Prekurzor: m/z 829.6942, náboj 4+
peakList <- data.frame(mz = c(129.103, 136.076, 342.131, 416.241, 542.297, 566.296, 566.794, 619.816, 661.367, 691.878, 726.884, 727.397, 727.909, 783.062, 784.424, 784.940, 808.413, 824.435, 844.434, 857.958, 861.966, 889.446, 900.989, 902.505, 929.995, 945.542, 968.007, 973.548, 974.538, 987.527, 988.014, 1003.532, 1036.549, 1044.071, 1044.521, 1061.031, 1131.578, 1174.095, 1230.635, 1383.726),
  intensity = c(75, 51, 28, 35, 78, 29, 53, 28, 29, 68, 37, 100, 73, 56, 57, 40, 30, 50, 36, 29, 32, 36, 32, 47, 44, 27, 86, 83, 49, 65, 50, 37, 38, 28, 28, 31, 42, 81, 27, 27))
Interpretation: YGVLRGDQIEVLDGSFLAPGSRPNGEVTALGK (prob. 0.60)
Measured neutral mass: 3314.748 Da
What each peak is: 129.10 y1-H2O; 136.08 immonium Y; 566.30 b10²⁺; 691.88 y14²⁺; 727.40 y15²⁺; 889.45 b8; 900.99 y18²⁺; 1044.52 b20²⁺; 1131.58 b10; 1230.64 b11

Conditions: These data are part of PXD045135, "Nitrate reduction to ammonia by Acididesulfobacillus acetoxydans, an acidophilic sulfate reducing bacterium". The sample was obtained from Acididesulfobacillus acetoxydans. Recorded for this sample: strain: DSM 29876; material: cells; medium: anoxic basal medium with glycerol and yeast extract; time: mid-exponential phase; treatment: sulfate as electron acceptor (20 mM sulfate). Digested with trypsin. Fragmentation was carried out by HCD, with Orbitrap Exploris 480 as the instrument.